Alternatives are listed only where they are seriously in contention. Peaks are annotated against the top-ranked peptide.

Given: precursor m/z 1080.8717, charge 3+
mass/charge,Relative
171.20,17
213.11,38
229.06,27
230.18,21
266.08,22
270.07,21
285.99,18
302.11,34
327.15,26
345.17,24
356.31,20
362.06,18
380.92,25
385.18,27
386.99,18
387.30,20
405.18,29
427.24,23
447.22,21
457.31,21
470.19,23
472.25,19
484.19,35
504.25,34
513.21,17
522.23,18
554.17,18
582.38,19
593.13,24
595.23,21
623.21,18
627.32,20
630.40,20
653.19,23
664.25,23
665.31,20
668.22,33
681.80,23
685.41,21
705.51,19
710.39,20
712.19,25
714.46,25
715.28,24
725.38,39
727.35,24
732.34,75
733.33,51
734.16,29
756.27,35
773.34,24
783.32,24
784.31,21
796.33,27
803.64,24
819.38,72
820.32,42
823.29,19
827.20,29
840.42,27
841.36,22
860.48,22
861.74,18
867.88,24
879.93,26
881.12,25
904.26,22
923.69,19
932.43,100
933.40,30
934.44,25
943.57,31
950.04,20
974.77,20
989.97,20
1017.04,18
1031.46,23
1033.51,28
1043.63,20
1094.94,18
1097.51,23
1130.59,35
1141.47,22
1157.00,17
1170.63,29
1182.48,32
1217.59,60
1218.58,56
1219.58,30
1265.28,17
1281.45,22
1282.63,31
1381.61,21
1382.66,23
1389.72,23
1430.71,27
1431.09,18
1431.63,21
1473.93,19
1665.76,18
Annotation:
405.18 → y3
504.25 → y4
732.34 → y6
819.38 → y7
932.43 → y8
1031.46 → y9
1130.59 → y10
1217.59 → y11
1430.71 → y13
302.11 → b3
820.32 → y7 isotope
933.40 → y8 isotope
1218.58 → y11 isotope
Proposed peptide: VSDGPDVVFHDLVEATENVSVVISPMVEEK
Match confidence: probable, 90%
Alternative assignments: none found
Modified residues: none; Calculated monoisotopic mass: 3239.5908 Da; Explained intensity: 23%; Measured neutral mass: 3239.593 Da

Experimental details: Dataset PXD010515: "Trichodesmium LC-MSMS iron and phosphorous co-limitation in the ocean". Origin (species): Trichodesmium erythraeum IMS101. Experimental condition: strain: IMS101. Protein cleavage by trypsin. Instrument for these spectra: Orbitrap Fusion. MS2 resolution: low (0.5 m/z tolerance).